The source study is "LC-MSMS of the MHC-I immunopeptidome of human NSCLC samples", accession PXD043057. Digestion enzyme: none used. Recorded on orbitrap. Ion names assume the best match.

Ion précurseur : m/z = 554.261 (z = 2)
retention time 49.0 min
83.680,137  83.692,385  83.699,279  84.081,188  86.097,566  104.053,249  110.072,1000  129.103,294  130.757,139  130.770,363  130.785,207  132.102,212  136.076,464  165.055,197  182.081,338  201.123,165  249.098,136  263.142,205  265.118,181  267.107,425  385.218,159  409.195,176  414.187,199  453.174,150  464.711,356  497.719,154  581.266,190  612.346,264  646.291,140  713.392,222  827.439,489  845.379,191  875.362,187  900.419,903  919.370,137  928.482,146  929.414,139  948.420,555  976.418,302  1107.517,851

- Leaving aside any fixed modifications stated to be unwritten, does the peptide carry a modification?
  Nope.

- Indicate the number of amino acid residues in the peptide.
  The peptide has 9 residues.

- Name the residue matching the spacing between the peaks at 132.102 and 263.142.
  The gap comes to 131.040. The residue that fits is methionine (M), residue mass 131.040.

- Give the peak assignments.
  132.102: y1
263.142: y2
267.107: b2
453.174: b4
581.266: b5
845.379: b7
976.418: b8
249.098: b2-H2O
414.187: b7-H2O^2+
948.420: a8
1107.517: precursor
84.081: K-NH3 immonium
86.097: L/I immonium
104.053: M immonium
110.072: H immonium
136.076: Y immonium

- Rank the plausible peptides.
  1. HEADKTYML [very strong]

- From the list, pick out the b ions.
  b2, b4, b5, b7 and b8.